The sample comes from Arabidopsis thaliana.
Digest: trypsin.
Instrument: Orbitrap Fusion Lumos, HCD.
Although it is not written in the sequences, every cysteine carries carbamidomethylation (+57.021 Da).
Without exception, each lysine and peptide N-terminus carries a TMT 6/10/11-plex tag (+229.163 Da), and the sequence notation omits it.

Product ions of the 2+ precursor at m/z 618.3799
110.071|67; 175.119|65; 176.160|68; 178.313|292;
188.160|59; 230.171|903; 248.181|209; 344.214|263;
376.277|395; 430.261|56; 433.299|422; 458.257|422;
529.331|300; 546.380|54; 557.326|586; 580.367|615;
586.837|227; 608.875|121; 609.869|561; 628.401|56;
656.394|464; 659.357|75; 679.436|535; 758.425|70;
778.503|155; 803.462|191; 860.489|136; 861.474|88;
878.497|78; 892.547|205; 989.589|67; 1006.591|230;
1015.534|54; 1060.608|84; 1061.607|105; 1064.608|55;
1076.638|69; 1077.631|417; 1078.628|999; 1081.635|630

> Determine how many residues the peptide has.
The peptide has 7 residues.

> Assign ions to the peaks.
376.277 y1 +K
433.299 y2 +G
580.367 y3 +F
679.436 y4 +V
778.503 y5 +V
892.547 y6 +N
344.214 b1 +N
458.257 b2 +N
557.326 b3 +V
656.394 b4 +V
803.462 b5 +F
860.489 b6 +G
430.261 a2
529.331 a3
628.401 a4
609.869 prec-NH3²⁺
230.171 cleaved tag

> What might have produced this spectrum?
NNVVFGK
Est. probability: 99%

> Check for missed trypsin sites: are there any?
No missed cleavages.